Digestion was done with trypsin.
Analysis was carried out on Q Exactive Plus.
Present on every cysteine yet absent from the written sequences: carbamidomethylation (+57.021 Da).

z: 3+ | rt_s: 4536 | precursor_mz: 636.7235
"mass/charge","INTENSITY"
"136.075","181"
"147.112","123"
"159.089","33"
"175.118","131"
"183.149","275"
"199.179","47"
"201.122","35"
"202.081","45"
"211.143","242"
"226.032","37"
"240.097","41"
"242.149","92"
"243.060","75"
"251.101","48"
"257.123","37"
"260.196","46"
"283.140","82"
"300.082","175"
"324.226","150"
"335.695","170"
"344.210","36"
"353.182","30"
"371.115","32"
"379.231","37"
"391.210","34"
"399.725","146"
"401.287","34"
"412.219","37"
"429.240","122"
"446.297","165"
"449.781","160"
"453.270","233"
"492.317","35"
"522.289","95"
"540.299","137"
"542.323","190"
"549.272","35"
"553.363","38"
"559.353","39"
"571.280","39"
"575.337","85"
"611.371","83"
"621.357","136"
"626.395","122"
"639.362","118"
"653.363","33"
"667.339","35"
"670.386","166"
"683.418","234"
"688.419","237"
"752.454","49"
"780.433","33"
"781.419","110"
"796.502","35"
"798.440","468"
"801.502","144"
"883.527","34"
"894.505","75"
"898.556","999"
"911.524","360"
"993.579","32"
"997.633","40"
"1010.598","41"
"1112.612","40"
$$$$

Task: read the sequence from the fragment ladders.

In neutral form, the 3+ precursor at m/z 636.7235 has a mass of 1907.149 Da.

Beginning at water plus a proton (19.018), read the y ions from the C-terminus:
y1 147.112: +128.094 = K
y2 260.196: +113.084 = L/I
y4 446.297: +186.101 = tentatively S + V, order unknown
y5 575.337: +129.040 = E
y6 688.419: +113.082 = L/I
y7 801.502: +113.083 = L/I
y8 898.556: +97.054 = P
y9 997.633: +99.077 = V
End of the y ladder to MH+: 910.52 = an open gap

b fragments, read from the N-terminus, starting with one proton (1.007):
b? 429.240: +428.233 = an open gap
b? 542.323: +113.083 = L/I
b? 670.386: +128.063 = Q
b? 798.440: +128.054 = Q
b? 911.524: +113.084 = L/I
b? 1010.598: +99.074 = V

Result: <428.233>LQQLVPLLE<186.101>LK, incomplete where a mass is shown. L is written for L/I.

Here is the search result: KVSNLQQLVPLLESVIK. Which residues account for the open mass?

Gap 428.233 -> KVSN (428.238)
Gap 186.101 -> SV (186.100)
Whole peptide: calculated 1907.146 Da, measured 1907.149.

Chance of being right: 0.99
Fragment ions: y1 +K 147.112; y2 +I 260.196; y4 +SV 446.297; y5 +E 575.337; y6 +L 688.419; y7 +L 801.502; y8 +P 898.556; y8++ 449.781; y9 +V 997.633; b4 429.240; b5 +L 542.323; b6 +Q 670.386; b6++ 335.695; b7 +Q 798.440; b7++ 399.725; b8 +L 911.524; b9 +V 1010.598; y11-NH3++ 611.371; b2-NH3 211.143; b4-NH3 412.219; b6-NH3 653.363; b7-H2O 780.433; b7-NH3 781.419; b7-NH3++ 391.210; b8-NH3 894.505; a8 883.527; int(SN) 202.081; int(LQ) 242.149; int(QQ) 257.123; int(PLL) 324.226; int(PLLE) 453.270; int(PLLES) 540.299; int(PLLESV) 639.362